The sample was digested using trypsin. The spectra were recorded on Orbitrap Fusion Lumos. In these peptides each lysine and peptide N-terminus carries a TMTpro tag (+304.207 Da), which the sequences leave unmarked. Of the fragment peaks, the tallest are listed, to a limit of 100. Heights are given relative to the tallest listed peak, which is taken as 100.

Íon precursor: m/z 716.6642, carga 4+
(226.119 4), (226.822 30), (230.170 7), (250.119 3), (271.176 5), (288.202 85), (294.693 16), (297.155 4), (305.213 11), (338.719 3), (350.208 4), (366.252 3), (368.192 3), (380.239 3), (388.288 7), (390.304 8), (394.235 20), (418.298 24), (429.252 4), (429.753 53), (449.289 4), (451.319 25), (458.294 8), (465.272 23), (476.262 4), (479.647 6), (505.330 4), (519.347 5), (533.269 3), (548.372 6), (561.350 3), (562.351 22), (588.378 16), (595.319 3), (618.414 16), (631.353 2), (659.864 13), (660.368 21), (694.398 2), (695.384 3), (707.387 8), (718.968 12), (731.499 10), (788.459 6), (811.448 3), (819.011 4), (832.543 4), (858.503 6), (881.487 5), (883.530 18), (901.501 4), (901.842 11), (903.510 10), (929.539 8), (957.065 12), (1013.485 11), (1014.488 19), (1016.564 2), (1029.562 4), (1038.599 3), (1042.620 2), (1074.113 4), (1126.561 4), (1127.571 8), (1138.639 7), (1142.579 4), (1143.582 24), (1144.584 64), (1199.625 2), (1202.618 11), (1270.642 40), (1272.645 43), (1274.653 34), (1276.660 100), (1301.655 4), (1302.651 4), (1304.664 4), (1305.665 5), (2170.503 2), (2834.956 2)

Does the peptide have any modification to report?
Modifications to report: none.

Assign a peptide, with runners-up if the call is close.
1) ITVLTTAKAEEFYAEHK 99%

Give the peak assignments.
| m/z | ion |
|---|---|
| 294.693 | y2²⁺ |
| 305.213 | whole tag |
| 350.208 | y3-H2O²⁺ |
| 390.304 | a1 |
| 418.298 | b1 |
| 451.319 | y1 |
| 476.262 | y5²⁺ |
| 519.347 | b2 |
| 588.378 | y2 |
| 618.414 | b3 |
| 718.968 | b8²⁺ |
| 731.499 | b4 |
| 788.459 | y4 |
| 819.011 | b10²⁺ |
| 832.543 | b5 |
| 883.530 | b11²⁺ |
| 957.065 | b12²⁺ |
| 1038.599 | b13²⁺ |
| 1074.113 | b14²⁺ |
| 1138.639 | b15²⁺ |

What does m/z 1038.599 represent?
The ion observed at m/z 1038.599 is b13²⁺. It represents the first 13 residues (ITVLTTAKAEEFY), charge 2+.

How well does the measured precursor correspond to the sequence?
The m/z should be 716.6651 in theory, so the error is -1.3 ppm.

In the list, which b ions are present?
b1, b2, b3, b4, b5, b8, b10, b11, b12, b13, b14 and b15.